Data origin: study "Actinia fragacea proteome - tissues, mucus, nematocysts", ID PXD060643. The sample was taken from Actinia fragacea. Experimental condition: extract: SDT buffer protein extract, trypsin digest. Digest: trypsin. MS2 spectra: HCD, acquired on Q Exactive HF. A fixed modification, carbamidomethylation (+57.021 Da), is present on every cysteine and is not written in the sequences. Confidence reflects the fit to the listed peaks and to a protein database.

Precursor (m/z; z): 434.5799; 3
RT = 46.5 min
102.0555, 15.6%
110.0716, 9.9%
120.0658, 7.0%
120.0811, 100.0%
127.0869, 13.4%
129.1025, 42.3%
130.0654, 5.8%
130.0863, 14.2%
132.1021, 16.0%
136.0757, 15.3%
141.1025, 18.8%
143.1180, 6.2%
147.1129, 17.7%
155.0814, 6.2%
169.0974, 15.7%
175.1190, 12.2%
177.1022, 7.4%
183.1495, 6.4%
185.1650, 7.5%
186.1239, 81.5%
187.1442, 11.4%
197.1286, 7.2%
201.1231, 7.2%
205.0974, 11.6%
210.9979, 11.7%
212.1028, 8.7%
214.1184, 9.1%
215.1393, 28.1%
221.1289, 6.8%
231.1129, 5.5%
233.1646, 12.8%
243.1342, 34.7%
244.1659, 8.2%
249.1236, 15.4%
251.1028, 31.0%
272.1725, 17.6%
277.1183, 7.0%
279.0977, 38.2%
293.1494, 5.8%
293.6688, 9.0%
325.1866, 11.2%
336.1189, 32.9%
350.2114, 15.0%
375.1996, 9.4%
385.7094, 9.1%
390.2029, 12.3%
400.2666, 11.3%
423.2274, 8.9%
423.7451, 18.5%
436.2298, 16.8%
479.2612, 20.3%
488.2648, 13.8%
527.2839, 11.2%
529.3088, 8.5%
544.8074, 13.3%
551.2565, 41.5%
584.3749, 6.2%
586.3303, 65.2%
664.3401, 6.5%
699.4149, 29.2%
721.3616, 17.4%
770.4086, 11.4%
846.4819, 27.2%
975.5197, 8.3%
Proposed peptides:
- NVLEFLGEKPR: confident
Calculated mass: 1300.7139 Da
Mass error: +3.0 ppm
Matched intensity: 51%
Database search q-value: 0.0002
Source protein: Death-associated protein kinase 3-like (LOC116288077, A0A6P8H5A6)
Precursor neutral mass: 1300.718 Da
Annotation: y1 = 175.12 | y2 = 272.17 | y3 = 400.27 | y4 = 529.31 | y5 = 586.33 | y5++ = 293.67 | y6 = 699.41 | y6++ = 350.21 | y7 = 846.48 | y7++ = 423.75 | y8 = 975.52 | y8++ = 488.26 | y9++ = 544.81 | b2 = 214.12 | y8-H2O++ = 479.26 | a2 = 186.12 | LE-CO internal = 215.14 | LE internal = 243.13 | EF-CO internal = 249.12 | EF internal = 277.12 | LEF internal = 390.20 | imm(E) = 102.06 | imm(F) = 120.08